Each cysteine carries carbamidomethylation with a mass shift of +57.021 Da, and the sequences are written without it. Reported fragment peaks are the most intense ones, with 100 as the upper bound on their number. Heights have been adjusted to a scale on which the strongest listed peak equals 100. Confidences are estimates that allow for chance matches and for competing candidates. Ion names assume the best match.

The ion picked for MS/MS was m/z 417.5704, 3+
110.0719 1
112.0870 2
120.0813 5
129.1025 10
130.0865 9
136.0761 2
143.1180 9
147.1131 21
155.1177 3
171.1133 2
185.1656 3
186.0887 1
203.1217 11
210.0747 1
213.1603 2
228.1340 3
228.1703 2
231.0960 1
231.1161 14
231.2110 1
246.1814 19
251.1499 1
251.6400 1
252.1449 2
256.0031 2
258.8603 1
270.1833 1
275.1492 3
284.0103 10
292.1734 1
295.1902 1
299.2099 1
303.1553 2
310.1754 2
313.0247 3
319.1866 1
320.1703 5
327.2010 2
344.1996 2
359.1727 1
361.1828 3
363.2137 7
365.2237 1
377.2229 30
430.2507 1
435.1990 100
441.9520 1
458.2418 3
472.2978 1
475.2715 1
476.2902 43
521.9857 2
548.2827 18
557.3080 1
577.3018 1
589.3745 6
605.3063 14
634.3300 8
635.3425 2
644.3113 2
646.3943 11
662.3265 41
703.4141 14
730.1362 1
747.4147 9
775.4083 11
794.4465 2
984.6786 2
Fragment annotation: immonium R-NH3 112.0870 | y1-H2O 129.1025 | y1-NH3 130.0865 | immonium Y 136.0761 | int LG-CO 143.1180 | y1 147.1131 | int LG 171.1133 | int LV-CO 185.1656 | int VM-CO 203.1217 | int LV 213.1603 | int LGG 228.1340 | y2-H2O 228.1703 | int VM 231.1161 | y2 246.1814 | int GLV 270.1833 | a2 292.1734 | y5++ 295.1902 | b5++ 303.1553 | b2 320.1703 | int GGLV 327.2010 | int LVM 344.1996 | y3 377.2229 | b3 435.1990 | y4 476.2902 | b4 548.2827 | y5 589.3745 | b5 605.3063 | a6 634.3300 | b6-H2O 644.3113 | y6 646.3943 | b6 662.3265 | y7 703.4141 | a7 747.4147 | b7 775.4083
Proposed peptide: RYDLGGLVMVK - near certain
Molecular formula: C56H95N15O15S; Theoretical neutral mass: 1249.6853 Da; Backbone bonds with an ion: 9 of 10; Precursor neutral mass: 1249.689 Da

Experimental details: Biological source: Homo sapiens. Fragmentation used: HCD.